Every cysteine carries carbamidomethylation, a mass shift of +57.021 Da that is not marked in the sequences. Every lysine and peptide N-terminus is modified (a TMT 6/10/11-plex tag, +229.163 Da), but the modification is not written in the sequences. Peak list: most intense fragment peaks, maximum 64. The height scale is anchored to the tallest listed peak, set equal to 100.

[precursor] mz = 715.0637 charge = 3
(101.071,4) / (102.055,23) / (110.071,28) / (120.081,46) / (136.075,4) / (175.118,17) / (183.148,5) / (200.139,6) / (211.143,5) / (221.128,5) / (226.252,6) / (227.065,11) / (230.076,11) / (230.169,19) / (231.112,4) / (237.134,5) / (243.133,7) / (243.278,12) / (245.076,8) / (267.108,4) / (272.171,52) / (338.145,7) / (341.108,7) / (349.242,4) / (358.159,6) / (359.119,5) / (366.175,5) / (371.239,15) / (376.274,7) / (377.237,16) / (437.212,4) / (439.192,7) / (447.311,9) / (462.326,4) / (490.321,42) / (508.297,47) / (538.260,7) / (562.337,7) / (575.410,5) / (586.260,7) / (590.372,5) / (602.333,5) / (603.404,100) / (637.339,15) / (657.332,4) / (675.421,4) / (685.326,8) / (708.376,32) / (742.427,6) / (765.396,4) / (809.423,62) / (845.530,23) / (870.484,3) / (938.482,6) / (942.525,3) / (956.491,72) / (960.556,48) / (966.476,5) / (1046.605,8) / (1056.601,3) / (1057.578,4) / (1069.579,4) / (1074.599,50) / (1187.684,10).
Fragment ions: {"175.118": "y1 +R", "272.171": "y2 +P", "371.239": "y3 +V", "508.297": "y4 +H", "637.339": "y5 +E", "708.376": "y6 +A", "809.423": "y7 +T", "956.491": "y8 +F", "1069.579": "y9 +I", "377.237": "b1 +F", "490.321": "b2 +L", "603.404": "b3 +L", "845.530": "b5 +IE", "960.556": "b6 +D", "1074.599": "b7 +N", "1187.684": "b8 +I", "938.482": "y8-H2O", "1057.578": "b7-NH3", "349.242": "a1", "462.326": "a2", "575.410": "a3", "1046.605": "a7", "227.065": "int(ED-H2O)", "230.076": "int(DN)", "237.134": "int(HV)", "243.133": "int(IE)", "245.076": "int(ED)", "267.108": "int(EH)", "338.145": "int(AEH)", "341.108": "int(EDN-H2O)", "358.159": "int(IED)", "359.119": "int(EDN)", "366.175": "int(EHV)", "437.212": "int(AEHV)", "439.192": "int(TAEH)", "102.055": "imm(E)", "110.071": "imm(H)", "120.081": "imm(F)", "230.169": "cleaved tag"}
Peptide candidates:
1. FLLIEDNIFTAEHVPR - 0.99
Chemical formula: C97[13C]4H156N23[15N]O27
Monoisotopic mass: 2142.1676 Da
Error: +0.8 ppm
Source protein: Leucine-rich repeat-containing protein 14 (NEMVEDRAFT_v1g244335, A7SCP0)
Position in protein: 330-345
Species: Nematostella vectensis
Neutral mass: 2142.169 Da
Residues the ladder does not order: I4-E5

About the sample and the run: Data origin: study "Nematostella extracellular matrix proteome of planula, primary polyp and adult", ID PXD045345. This one is from Nematostella vectensis. Conditions of this sample: material: decellularized mesoglea (extracellular matrix). Peptides were generated by digestion with trypsin. The spectra were recorded on Q Exactive.